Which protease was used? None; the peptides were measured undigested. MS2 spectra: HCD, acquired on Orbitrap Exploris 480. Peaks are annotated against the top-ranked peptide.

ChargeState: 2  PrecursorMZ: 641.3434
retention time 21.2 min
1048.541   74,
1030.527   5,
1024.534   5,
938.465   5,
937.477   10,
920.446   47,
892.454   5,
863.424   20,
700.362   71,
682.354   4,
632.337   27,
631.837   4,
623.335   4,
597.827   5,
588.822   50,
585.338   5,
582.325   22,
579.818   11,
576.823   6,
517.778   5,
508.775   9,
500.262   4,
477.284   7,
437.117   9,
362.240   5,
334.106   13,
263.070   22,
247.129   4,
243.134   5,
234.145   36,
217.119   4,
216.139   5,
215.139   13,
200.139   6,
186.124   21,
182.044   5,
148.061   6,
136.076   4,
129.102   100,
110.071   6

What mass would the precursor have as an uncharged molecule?
A neutral mass of 1280.672 Da follows from (m/z − 1.00728) × 2.

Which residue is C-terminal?
Residue: serine (S).

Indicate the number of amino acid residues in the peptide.
11 residues in total.

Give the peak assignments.
y_2 (234.145); y_3 (362.240); y_5 (582.325); y_10^2 (576.823); b_5 (585.338); b_6 (700.362); b_7 (863.424); b_8 (920.446); b_9 (1048.541); b_10^2 (588.822); y_2-NH3 (217.119); b_6-H2O (682.354); b_9-H2O (1030.527); b_10-H2O^2 (579.818); a_8 (892.454); parent-H2O^2 (632.337); internal GK (186.124); internal YGKK (477.284); immonium Y (136.076)

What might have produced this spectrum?
ERLSVDYGKKS
Assignment confidence: almost certain